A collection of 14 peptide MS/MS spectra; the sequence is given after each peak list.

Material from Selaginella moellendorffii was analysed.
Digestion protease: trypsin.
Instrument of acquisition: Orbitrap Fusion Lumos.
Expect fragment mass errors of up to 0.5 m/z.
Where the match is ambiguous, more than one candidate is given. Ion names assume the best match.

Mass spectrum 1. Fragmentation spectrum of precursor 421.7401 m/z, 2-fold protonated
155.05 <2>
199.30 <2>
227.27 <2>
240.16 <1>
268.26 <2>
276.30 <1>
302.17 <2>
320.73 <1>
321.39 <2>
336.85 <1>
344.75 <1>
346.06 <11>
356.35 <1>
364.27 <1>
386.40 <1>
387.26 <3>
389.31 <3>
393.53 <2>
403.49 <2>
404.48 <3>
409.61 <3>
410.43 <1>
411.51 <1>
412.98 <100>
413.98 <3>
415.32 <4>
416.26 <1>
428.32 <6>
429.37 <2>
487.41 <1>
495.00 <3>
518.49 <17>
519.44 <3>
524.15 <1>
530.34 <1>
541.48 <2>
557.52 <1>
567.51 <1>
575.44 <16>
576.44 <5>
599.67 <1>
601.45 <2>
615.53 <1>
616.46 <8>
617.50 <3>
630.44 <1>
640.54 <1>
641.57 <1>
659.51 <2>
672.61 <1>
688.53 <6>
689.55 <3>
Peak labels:
mz,ion
389.31,y3 +LTR
518.49,y4 +E
575.44,y5 +G
688.53,y6 +L
393.53,y7(2+) +P
412.98,precursor-H2O(2+)
519.44,y4 M+1
576.44,y5 M+1
689.55,y6 M+1
Sequence: GPLGELTR
Probability: 99%
Other possibilities: n/a

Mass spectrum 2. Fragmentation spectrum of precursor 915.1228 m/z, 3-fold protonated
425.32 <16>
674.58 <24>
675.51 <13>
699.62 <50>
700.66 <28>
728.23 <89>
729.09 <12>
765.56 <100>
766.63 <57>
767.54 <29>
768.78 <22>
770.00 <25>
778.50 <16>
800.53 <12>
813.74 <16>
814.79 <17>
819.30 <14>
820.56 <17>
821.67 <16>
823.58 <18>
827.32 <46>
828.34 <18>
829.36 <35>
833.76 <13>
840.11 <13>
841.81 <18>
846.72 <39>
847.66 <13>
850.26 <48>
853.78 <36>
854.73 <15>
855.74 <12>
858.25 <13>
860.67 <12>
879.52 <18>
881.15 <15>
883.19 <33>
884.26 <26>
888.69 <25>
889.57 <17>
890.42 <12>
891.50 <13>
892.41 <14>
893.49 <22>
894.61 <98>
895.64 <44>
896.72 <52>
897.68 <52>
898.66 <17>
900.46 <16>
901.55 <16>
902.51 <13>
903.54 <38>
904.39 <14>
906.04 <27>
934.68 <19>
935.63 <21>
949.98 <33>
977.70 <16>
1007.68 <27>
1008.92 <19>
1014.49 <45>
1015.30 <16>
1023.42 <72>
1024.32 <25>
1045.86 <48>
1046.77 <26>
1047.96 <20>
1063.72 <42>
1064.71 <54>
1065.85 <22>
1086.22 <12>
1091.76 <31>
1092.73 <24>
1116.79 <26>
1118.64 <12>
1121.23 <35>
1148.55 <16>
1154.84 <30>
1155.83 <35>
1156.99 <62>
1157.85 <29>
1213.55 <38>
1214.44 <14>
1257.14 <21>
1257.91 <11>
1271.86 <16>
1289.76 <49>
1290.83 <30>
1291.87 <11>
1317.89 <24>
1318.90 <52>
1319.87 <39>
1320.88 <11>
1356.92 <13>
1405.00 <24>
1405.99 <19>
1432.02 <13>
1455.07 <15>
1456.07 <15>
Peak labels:
mz,ion
699.62,y7
846.72,y8 +M(+15.99)
1045.86,y10 +QA
1116.79,y11 +A
1455.07,y14 +PIQ
728.23,y14(2+)
827.32,y16(2+) +PT
934.68,y18(2+) +TN
977.70,b8
1091.76,b9 +N
1289.76,b11 +PT
814.79,b14(2+) +PIQ
850.26,b15(2+) +A
1023.42,b18(2+) +QAM(+15.99)
1121.23,b20(2+) +PV
1156.99,b21(2+) +A
1213.55,b22(2+) +L
700.66,y7 M+1
847.66,y8 M+1
1046.77,y10 M+1
1092.73,b9 M+1
1290.83,b11 M+1
1456.07,y14 M+1
Sequence: DIAFHEYTNPTPIQAQAM(+15.99)PVALSGR
Probability: 99%
Other possibilities: n/a

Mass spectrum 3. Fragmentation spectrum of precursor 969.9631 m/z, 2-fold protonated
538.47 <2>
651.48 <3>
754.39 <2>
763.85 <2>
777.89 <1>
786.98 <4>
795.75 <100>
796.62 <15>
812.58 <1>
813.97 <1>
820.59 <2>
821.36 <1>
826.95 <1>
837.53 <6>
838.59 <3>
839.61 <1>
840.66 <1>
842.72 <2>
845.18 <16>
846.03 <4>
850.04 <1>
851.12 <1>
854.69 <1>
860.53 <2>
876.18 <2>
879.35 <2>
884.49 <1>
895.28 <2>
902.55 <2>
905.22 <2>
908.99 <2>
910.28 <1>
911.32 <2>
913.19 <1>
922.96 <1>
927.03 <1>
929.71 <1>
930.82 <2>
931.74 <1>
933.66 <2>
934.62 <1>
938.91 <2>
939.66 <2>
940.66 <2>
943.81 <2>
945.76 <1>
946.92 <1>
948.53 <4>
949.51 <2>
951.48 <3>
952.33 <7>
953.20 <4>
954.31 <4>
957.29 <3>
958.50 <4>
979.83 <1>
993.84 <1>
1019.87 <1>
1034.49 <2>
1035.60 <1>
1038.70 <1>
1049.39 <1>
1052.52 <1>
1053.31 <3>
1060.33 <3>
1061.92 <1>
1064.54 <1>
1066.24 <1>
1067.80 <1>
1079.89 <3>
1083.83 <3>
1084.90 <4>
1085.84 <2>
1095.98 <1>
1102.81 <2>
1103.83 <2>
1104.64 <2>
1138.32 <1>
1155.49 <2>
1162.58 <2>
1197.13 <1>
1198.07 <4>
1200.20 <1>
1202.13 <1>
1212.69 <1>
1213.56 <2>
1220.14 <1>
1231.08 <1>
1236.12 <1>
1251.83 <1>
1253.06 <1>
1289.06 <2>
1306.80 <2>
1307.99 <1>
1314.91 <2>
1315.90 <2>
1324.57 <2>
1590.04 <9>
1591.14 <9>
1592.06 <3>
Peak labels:
mz,ion
651.48,y5
837.53,y6 +W
1079.89,y8 +LE
1590.04,y13
795.75,y13(2+)
845.18,y14(2+) +V
1102.81,b10
948.53,y7-H2O
1084.90,b10-H2O
838.59,y6 M+1
949.51,y7-H2O M+1
1591.14,y13 M+1
Sequence: SYVPGENLLEWLM(+15.99)DEK
Probability: 90%
Other possibilities: n/a

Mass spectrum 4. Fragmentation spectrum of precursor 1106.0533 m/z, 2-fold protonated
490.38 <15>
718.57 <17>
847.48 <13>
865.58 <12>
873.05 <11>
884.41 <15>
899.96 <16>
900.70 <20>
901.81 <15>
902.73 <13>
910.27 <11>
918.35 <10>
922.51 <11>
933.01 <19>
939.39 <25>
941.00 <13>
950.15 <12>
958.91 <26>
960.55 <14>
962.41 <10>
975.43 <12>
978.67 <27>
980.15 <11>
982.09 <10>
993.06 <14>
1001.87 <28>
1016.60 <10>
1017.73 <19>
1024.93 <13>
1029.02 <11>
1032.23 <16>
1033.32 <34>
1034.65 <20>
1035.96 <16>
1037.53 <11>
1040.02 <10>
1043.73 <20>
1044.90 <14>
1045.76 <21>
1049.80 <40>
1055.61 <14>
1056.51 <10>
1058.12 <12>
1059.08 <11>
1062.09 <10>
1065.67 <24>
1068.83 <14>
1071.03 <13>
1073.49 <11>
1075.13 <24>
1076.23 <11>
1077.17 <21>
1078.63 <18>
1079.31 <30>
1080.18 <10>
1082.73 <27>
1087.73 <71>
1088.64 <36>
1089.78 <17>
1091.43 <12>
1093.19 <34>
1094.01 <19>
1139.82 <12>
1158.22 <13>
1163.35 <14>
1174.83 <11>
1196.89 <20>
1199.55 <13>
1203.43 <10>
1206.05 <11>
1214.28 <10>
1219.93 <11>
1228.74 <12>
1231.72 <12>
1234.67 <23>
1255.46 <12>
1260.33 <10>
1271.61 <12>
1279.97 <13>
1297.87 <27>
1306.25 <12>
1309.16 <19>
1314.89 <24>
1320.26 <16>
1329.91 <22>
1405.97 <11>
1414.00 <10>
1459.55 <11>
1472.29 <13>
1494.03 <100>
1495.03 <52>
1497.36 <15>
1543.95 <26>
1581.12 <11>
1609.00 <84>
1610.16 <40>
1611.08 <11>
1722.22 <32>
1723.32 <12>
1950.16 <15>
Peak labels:
mz,ion
978.67,y8
1049.80,y9 +A
1196.89,y10 +F
1297.87,y11 +T
1494.03,y13 +PV
1609.00,y14 +D
1722.22,y15 +I
490.38,b5
718.57,b7 +ID
1950.16,b18
1495.03,y13 M+1
1610.16,y14 M+1
1723.32,y15 M+1
Sequence: LYAAAIDPVTFAMDQTQIDK
Probability: 90%
Other possibilities: n/a

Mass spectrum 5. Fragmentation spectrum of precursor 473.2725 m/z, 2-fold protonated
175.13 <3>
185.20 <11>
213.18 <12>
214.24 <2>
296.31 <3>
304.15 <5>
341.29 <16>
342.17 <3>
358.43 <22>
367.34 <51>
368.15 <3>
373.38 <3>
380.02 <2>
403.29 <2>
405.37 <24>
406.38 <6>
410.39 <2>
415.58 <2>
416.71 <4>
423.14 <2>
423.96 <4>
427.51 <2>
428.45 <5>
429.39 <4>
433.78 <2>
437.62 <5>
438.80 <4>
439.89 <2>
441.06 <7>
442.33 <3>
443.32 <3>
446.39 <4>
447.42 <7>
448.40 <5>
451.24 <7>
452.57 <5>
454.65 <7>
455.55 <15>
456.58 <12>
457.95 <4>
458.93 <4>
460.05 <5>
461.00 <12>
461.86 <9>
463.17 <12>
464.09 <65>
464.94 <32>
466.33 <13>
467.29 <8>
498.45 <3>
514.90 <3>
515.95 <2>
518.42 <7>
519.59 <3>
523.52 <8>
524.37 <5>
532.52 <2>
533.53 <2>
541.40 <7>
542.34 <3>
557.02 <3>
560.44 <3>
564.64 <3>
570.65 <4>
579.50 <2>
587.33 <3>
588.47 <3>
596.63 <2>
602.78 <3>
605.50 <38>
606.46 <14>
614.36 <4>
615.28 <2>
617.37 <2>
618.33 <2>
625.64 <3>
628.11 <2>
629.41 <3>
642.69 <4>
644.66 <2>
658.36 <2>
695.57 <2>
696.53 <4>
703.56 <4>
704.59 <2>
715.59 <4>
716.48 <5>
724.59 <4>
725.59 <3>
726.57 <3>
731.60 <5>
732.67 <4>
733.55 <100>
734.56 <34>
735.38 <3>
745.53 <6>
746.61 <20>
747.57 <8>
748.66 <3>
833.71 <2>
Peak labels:
mz,ion
175.13,y1 +R
405.37,y3 +TE
518.42,y4 +I
605.50,y5 +S
733.55,y6 +Q
367.34,y6(2+)
213.18,b2 +LV
341.29,b3 +Q
428.45,b4 +S
541.40,b5 +I
358.43,y6-H2O(2+)
185.20,a2
464.09,precursor-H2O(2+)
406.38,y3 M+1
519.59,y4 M+1
542.34,b5 M+1
606.46,y5 M+1
734.56,y6 M+1
Sequence: LVQSITER
Probability: 99%
Other possibilities: n/a

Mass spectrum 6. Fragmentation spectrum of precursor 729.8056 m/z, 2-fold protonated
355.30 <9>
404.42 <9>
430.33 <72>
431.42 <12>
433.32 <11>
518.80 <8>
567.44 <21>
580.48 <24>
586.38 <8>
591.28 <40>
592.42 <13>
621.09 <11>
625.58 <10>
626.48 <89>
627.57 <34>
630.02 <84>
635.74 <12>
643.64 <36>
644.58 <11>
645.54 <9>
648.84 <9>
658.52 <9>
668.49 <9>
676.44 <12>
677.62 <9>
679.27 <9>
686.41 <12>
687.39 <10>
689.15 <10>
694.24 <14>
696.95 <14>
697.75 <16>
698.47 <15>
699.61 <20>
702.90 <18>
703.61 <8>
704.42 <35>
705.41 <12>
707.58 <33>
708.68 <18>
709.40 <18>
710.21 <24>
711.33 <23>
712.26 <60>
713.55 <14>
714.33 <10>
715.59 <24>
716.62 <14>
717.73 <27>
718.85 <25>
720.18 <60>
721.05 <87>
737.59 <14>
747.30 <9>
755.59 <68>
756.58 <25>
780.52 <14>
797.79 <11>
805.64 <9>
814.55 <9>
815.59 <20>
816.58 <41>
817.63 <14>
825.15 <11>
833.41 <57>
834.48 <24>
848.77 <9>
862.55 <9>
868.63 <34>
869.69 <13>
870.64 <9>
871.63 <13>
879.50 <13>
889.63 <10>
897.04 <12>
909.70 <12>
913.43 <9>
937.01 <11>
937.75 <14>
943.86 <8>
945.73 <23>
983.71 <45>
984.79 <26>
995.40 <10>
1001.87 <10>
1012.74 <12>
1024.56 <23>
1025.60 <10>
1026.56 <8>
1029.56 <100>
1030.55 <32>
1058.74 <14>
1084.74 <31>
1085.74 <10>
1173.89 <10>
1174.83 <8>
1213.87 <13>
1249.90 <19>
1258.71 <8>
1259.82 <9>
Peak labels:
mz,ion
433.32,y3 +EER
709.40,y5 +EF
780.52,y6 +A
1024.56,y8 +DE
630.02,y10(2+) +SM(+15.99)
679.27,b6
721.05,precursor-H2O(2+)
1025.60,y8 M+1
Sequence: SLSM(+15.99)DEAEFEER
Probability: 90%
Other possibilities: n/a

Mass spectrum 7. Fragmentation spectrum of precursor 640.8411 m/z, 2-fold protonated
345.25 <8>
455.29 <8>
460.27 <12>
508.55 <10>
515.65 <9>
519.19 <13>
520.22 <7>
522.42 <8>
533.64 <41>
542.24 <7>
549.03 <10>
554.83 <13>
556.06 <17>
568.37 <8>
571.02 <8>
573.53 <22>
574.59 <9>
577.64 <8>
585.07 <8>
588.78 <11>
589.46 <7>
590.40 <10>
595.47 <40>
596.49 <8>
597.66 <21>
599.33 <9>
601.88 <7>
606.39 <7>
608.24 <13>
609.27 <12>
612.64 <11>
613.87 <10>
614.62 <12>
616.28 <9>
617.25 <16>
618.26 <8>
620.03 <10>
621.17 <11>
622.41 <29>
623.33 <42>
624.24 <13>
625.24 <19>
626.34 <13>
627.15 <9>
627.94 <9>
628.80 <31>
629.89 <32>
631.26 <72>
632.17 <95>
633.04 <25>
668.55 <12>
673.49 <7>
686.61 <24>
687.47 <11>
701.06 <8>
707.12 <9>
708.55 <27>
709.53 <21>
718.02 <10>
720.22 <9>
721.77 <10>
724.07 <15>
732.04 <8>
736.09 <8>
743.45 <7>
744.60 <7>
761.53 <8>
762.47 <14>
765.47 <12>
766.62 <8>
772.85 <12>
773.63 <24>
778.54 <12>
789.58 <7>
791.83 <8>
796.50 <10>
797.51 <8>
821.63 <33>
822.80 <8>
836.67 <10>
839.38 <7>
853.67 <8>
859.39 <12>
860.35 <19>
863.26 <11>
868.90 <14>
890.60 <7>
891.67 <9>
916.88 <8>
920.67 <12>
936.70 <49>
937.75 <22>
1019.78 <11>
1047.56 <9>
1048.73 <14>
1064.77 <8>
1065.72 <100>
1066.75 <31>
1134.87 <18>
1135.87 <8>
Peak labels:
mz,ion
508.55,y4
595.47,y5 +S
708.55,y6 +I
821.63,y7 +L
936.70,y8 +D
1065.72,y9 +E
533.64,y9(2+)
597.66,y10(2+) +K
573.53,b5
686.61,b6 +I
773.63,b7 +S
920.67,b8 +F
1019.78,b9 +V
1048.73,y9-NH3
668.55,b6-H2O
632.17,precursor-H2O(2+)
574.59,b5 M+1
596.49,y5 M+1
687.47,b6 M+1
822.80,y7 M+1
937.75,y8 M+1
1066.75,y9 M+1
Sequence: SKEDLISFVDK
Probability: 99%
Other possibilities: n/a

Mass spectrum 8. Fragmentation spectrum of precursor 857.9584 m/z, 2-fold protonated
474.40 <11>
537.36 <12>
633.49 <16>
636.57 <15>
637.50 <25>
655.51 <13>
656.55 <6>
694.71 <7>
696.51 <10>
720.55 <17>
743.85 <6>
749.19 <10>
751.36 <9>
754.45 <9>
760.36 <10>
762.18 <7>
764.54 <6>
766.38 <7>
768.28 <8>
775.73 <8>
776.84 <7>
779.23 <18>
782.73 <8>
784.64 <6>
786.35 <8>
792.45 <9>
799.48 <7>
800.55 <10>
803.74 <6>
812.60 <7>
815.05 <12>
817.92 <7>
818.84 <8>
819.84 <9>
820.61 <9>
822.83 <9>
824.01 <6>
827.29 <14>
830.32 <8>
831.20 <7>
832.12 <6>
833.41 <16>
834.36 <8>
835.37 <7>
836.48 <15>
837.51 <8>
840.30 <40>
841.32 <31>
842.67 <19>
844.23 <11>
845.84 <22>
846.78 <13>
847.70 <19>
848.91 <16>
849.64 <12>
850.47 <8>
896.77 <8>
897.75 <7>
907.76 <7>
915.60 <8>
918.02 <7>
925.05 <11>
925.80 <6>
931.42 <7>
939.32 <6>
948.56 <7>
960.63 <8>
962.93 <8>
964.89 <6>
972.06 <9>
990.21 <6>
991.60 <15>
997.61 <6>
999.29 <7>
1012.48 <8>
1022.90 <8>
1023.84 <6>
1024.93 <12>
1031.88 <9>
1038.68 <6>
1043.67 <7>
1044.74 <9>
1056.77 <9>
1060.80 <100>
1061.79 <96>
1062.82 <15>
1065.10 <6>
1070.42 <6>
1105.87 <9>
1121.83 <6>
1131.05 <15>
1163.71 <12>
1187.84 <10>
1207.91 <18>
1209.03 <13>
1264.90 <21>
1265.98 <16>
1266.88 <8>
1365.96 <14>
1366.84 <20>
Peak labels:
mz,ion
537.36,y5
636.57,y6 +V
1060.80,y10
1207.91,y11 +F
1264.90,y12 +G
1365.96,y13 +T
655.51,b6
1043.67,y10-NH3
637.50,b6-H2O
656.55,b6 M+1
1209.03,y11 M+1
1265.98,y12 M+1
Sequence: YSVTGFPTILVFGADK
Probability: 99%
Other possibilities: n/a

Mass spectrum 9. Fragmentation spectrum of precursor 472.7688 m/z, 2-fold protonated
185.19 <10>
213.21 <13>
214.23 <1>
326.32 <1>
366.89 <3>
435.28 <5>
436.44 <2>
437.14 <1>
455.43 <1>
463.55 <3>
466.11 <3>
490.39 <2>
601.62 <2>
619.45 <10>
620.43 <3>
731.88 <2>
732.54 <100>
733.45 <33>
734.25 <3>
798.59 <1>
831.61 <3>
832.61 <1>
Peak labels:
mz,ion
619.45,y5
732.54,y6 +I
366.89,y6(2+)
831.61,y7 +V
213.21,b2 +LV
455.43,b4 +IE
798.59,b7 +DVE
185.19,a2
620.43,y5 M+1
733.45,y6 M+1
832.61,y7 M+1
Sequence: LVIEDVEK
Probability: 99%
Other possibilities: n/a

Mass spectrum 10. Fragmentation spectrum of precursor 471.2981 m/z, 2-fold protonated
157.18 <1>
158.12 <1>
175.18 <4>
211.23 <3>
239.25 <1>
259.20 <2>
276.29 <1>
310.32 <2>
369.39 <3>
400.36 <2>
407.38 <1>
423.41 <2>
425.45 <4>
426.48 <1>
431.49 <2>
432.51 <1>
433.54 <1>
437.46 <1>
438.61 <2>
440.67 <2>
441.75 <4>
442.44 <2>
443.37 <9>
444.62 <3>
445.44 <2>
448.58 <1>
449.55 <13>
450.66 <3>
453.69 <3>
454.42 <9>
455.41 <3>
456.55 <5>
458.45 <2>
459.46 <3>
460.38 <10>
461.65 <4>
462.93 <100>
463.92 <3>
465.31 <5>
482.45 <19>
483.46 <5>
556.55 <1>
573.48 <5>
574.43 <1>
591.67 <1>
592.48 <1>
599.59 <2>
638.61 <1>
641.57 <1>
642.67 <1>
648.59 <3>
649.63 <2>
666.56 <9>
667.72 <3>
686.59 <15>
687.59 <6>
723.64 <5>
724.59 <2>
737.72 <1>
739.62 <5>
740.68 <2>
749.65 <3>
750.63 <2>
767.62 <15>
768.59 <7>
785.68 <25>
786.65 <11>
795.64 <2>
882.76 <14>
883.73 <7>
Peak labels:
mz,ion
175.18,y1 +R
460.38,y4 +PST
573.48,y5 +L
686.59,y6 +L
785.68,y7 +V
369.39,b3 +RVL
482.45,b4 +L
666.56,b6 +PS
767.62,b7 +T
442.44,y4-H2O
443.37,y4-NH3
648.59,b6-H2O
749.65,b7-H2O
454.42,a4
739.62,a7
483.46,b4 M+1
574.43,y5 M+1
667.72,b6 M+1
687.59,y6 M+1
786.65,y7 M+1
Sequence: RVLLPSTR
Probability: 99%
Other possibilities: n/a

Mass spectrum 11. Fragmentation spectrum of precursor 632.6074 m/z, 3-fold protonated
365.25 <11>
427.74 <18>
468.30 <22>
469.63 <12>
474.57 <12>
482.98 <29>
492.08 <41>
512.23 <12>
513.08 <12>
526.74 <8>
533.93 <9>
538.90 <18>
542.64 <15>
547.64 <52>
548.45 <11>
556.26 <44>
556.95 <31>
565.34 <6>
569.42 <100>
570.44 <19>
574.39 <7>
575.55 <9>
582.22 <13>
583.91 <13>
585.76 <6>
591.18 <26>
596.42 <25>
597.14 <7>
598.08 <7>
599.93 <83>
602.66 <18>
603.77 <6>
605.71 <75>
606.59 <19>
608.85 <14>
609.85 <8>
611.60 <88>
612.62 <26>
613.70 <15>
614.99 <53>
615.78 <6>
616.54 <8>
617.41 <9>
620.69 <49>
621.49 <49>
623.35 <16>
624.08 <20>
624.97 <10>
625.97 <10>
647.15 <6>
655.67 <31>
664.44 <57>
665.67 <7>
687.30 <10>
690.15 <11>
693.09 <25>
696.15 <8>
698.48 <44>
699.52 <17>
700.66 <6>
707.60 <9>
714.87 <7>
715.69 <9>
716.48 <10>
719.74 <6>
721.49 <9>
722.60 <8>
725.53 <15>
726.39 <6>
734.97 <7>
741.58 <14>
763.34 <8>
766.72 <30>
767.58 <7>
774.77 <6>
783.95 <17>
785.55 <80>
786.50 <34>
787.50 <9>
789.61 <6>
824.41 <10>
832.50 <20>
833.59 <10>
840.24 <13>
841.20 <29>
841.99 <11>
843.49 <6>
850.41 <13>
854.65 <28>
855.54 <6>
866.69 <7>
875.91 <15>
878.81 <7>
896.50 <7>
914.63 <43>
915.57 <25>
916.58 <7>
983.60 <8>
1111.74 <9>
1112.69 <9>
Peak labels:
mz,ion
365.25,y3 +M(+15.99)AK
569.42,y5 +GF
698.48,y6 +E
785.55,y7 +S
914.63,y8 +E
714.87,y12(2+)
841.20,y14(2+) +DH
468.30,b4
596.42,b5 +Q
725.53,b6 +E
492.08,b8(2+) +EQ
556.26,b9(2+) +E
599.93,b10(2+) +S
664.44,b11(2+) +E
693.09,b12(2+) +G
766.72,b13(2+) +F
840.24,b14(2+) +M(+15.99)
482.98,b8-H2O(2+)
570.44,y5 M+1
699.52,y6 M+1
726.39,b6 M+1
786.50,y7 M+1
915.57,y8 M+1
Sequence: SKDHQEEQESEGFM(+15.99)AK
Probability: 99%
Other possibilities: n/a

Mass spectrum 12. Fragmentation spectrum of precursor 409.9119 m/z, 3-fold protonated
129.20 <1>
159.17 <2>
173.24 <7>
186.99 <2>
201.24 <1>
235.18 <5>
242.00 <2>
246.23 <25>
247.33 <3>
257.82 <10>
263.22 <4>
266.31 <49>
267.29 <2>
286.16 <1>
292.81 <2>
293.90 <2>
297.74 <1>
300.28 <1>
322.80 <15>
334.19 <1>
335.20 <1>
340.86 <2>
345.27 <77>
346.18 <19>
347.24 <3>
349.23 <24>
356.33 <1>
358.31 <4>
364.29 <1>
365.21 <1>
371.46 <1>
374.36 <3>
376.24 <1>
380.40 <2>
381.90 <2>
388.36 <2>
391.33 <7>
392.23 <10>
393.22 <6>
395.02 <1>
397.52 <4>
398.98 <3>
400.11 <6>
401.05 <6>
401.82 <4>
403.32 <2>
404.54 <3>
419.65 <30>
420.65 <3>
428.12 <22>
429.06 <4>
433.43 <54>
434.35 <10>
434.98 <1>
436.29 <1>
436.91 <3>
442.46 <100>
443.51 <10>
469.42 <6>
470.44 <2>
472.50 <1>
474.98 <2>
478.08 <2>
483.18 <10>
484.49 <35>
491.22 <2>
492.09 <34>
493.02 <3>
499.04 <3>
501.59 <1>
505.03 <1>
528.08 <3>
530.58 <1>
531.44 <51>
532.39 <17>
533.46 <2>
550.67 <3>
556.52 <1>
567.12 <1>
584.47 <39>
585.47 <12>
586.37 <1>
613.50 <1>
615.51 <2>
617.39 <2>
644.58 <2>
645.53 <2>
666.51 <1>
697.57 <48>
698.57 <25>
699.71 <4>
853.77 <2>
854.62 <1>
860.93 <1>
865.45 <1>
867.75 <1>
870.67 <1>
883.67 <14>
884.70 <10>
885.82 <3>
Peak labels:
mz,ion
246.23,y2 +AR
345.27,y3 +V
173.24,y3(2+)
531.44,y4 +W
266.31,y4(2+)
644.58,y5 +L
322.80,y5(2+)
380.40,y6(2+) +D
436.91,y7(2+) +L
550.67,y9(2+) +LN
469.42,b4
584.47,b5 +D
697.57,b6 +L
349.23,b6(2+)
883.67,b7 +W
442.46,b7(2+)
492.09,b8(2+) +V
433.43,b7-H2O(2+)
483.18,b8-H2O(2+)
159.17,W immonium
470.44,b4 M+1
532.39,y4 M+1
585.47,b5 M+1
698.57,b6 M+1
884.70,b7 M+1
Sequence: KLNLDLWVAR
Probability: 99%
Other possibilities: n/a

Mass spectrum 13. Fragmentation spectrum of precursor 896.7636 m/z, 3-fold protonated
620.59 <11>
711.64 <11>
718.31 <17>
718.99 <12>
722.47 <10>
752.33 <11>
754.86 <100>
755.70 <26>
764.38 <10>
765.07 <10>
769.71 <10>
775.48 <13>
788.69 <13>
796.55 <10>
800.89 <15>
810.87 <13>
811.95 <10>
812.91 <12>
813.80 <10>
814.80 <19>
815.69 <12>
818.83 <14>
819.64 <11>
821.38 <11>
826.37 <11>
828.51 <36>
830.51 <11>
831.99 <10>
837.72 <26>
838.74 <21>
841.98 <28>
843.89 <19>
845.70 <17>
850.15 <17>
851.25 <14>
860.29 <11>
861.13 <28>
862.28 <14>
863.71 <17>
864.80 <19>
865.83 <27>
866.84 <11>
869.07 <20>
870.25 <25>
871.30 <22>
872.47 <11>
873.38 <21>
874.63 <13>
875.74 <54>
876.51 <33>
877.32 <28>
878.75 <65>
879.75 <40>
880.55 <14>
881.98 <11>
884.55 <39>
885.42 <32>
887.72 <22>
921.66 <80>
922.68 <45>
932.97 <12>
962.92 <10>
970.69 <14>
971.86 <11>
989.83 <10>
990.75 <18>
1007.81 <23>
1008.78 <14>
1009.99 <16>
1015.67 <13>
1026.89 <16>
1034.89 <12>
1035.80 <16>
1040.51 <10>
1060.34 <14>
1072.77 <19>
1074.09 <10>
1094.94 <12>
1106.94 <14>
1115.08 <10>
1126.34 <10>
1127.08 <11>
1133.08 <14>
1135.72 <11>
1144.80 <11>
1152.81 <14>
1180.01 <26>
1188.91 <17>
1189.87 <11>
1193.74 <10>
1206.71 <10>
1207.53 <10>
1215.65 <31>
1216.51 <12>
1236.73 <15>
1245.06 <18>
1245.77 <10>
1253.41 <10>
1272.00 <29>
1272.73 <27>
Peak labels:
mz,ion
620.59,y6
921.66,y9 +GDE
1135.72,y11 +TL
769.71,y15(2+)
1245.06,y24(2+)
837.72,b7
1007.81,b9 +GL
884.55,b17(2+)
970.69,b19(2+) +GD
1272.00,b25(2+)
875.74,b17-H2O(2+)
922.68,y9 M+1
1008.78,b9 M+1
Sequence: TVLFNDFGLGSTADDTLGDEAM(+15.99)AAIK
Probability: 90%
Other possibilities: n/a

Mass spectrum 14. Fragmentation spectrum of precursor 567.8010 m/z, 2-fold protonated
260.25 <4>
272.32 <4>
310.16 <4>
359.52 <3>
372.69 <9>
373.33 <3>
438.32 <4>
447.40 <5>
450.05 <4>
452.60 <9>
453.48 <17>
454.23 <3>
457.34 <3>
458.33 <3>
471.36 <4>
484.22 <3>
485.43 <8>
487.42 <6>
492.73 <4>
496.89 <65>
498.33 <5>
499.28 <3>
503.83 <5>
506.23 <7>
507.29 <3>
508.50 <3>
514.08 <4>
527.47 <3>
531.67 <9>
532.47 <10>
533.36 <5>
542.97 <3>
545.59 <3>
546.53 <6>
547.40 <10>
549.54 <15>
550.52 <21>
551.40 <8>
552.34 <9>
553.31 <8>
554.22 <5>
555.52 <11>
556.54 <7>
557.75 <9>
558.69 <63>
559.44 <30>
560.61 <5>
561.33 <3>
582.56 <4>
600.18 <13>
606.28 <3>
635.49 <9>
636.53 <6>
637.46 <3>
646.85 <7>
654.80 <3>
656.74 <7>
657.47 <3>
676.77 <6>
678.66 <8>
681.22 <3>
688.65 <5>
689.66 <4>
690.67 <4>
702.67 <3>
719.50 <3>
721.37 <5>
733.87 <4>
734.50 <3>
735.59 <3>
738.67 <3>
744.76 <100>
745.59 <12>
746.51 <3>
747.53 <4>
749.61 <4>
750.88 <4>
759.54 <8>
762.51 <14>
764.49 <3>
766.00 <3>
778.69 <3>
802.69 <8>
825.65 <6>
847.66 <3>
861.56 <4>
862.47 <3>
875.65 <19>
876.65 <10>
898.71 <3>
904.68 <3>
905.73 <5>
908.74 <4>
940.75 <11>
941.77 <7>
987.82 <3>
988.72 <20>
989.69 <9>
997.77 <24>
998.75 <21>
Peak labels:
mz,ion
531.67,y5
678.66,y6 +F
825.65,y7 +F
940.75,y8 +D
997.77,y9 +G
457.34,b4
762.51,b7 +FSA
875.65,b8 +L
988.72,b9 +L
558.69,precursor-H2O(2+)
876.65,b8 M+1
941.77,y8 M+1
989.69,b9 M+1
Sequence: HGDFFSALLK
Probability: 99%
Other possibilities: n/a